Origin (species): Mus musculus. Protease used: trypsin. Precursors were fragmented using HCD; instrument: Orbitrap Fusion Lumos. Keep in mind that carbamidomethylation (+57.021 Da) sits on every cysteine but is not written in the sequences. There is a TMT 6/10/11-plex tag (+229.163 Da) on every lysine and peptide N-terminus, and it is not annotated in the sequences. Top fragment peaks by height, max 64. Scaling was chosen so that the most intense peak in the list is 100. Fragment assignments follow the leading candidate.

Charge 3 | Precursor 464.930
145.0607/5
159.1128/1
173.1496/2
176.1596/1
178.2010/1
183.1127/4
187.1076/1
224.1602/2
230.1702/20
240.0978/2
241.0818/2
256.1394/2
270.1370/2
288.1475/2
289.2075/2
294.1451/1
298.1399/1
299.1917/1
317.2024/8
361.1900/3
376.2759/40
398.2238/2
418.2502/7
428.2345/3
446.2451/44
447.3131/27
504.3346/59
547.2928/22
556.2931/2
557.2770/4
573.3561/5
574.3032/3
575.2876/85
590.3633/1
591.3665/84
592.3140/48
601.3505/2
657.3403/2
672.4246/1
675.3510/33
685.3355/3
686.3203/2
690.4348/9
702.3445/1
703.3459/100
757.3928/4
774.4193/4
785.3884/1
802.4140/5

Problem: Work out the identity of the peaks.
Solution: {"145.0607": "int. SG", "159.1128": "int. VS-28", "187.1076": "int. VS", "224.1602": "y2^2", "230.1702": "intact tag", "289.2075": "a1", "317.2024": "b1", "376.2759": "y1", "418.2502": "a2", "428.2345": "b2-18", "446.2451": "b2", "447.3131": "y2", "504.3346": "y3", "547.2928": "a3", "557.2770": "b3-18", "573.3561": "y4-18", "575.2876": "b3", "591.3665": "y4", "672.4246": "y5-18", "675.3510": "a4", "685.3355": "b4-18", "686.3203": "b4-17", "690.4348": "y5", "703.3459": "b4", "774.4193": "a5", "785.3884": "b5-17", "802.4140": "b5"}

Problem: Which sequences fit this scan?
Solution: SEEQVSGAK (0.99)

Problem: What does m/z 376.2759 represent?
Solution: m/z 376.2759 is identified as y1, representing the last residue (K), charge 1+.

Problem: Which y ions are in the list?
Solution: y1, y2, y3, y4 and y5.

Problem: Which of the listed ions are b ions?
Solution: b1, b2, b3, b4 and b5.